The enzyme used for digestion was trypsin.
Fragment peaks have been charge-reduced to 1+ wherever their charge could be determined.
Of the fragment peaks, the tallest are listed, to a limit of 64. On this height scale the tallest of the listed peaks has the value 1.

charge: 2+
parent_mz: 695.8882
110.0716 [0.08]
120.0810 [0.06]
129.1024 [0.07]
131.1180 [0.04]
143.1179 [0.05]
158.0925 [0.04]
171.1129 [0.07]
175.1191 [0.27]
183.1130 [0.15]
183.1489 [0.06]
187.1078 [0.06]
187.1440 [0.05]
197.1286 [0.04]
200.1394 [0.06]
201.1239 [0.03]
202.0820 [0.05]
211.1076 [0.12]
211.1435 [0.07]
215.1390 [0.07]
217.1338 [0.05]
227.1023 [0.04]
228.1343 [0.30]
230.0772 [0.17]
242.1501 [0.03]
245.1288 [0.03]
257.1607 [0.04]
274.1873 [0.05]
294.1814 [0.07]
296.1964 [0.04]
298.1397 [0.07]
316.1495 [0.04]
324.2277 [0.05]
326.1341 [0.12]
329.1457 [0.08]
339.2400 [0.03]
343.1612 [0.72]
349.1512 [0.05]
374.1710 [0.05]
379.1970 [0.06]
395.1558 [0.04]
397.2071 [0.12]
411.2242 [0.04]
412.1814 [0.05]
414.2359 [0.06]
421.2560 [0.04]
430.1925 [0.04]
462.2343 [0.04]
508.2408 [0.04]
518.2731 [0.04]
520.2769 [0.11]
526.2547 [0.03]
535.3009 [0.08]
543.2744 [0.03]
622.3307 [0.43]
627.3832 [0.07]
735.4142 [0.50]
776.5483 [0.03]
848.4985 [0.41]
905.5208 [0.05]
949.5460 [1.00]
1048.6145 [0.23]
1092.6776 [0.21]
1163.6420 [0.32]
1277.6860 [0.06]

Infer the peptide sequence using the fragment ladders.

Since the precursor at m/z 695.8882 has charge 2+, its neutral mass is 1389.762 Da.

From the C-terminus, the y series, with water plus one proton (19.018) as its origin:
y1 175.1191: +156.1013 = R
y2 274.1873: +99.0682 = V
y3 421.2560: +147.0687 = F
y4 535.3009: +114.0449 = N
y5 622.3307: +87.0298 = S
y6 735.4142: +113.0835 = L/I
y7 848.4985: +113.0843 = L/I
y8 949.5460: +101.0475 = T
y9 1048.6145: +99.0685 = V
y10 1163.6420: +115.0275 = D
y11 1277.6860: +114.0440 = N
Subtract the last y ion from the whole peptide (MH+): 113.08 = L/I

b ladder, read from the N-terminal end, beginning with a proton (1.007):
b2 228.1343: +227.1270 = possibly A + R, or L/I + N, or Q + V (order not shown)
b3 343.1612: +115.0269 = D
b5 543.2744: +200.1132 = possibly L/I + S, or T + V (order not shown)

matched_peptide = LNDVTLLSNFVR; calculated_mass = 1389.762 Da. The masses do not tell L from I, so that choice is not read from the ladders.

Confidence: 99%
Peak identities:
| m/z | ion |
|---|---|
| 949.55 | y8 |
| 343.16 | b3 |
| 735.41 | y6 |
| 622.33 | y5 |
| 848.50 | y7 |
| 1163.64 | y10 |
| 228.13 | b2 |
| 175.12 | y1 |
| 1048.61 | y9 |
| 230.08 | internal ND |
| 183.11 | internal VT-H2O |
| 326.13 | b3-NH3 |
| 211.11 | b2-NH3 |
| 329.15 | internal NDV |
| 535.30 | y4 |
| 215.14 | internal TL |
| 298.14 | internal DVT-H2O |
| 200.14 | a2 |
| 120.08 | F immonium |
| 1277.69 | y11 |
| 187.14 | internal TL-CO |
| 202.08 | internal SN |
| 274.19 | y2 |
| 349.15 | internal SNF |
| 257.16 | y2-NH3 |
| 316.15 | internal DVT |
| 518.27 | y4-NH3 |
| 430.19 | internal NDVT |
| 421.26 | y3 |
| 158.09 | y1-NH3 |
| 197.13 | internal TL-H2O |
| 462.23 | internal LSNF |
| 201.12 | internal VT |
| 526.25 | b5-NH3 |
| 543.27 | b5 |